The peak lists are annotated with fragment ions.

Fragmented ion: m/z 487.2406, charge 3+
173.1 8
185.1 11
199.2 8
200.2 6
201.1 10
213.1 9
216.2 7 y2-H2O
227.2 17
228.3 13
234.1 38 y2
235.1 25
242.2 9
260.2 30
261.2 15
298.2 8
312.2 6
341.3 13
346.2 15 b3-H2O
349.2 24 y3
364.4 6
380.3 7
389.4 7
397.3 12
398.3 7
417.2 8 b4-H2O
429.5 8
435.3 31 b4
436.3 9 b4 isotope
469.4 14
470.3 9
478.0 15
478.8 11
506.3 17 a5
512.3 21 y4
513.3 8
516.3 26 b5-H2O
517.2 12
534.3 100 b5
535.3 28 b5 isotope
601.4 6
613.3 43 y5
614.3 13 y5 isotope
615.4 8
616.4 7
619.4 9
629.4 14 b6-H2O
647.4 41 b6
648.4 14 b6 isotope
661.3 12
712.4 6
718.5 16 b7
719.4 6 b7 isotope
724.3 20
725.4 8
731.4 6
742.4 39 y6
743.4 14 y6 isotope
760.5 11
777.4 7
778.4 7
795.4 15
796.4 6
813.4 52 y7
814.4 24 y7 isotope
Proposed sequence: HPEAVIAETYDSK
P(correct): 0.99
Next best: none close
Molecular formula: C64H98N16O23; Error: +0.6 ppm; Intensity explained: 58%; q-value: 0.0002; Order taken from the database: H1-A4, S12-K13

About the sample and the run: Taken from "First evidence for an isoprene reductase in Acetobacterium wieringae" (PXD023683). The sample: organism: enrichment culture (Acetobacterium wieringae and Comamonas sp.); material: cells; medium: H2/bicarbonate minimal medium; treatment: no isoprene; time: 10 days. Proteins were digested with trypsin. Recorded with HCD fragmentation (instrument: Orbitrap Fusion Lumos). Low-resolution MS/MS; allow 0.5 m/z on fragment masses.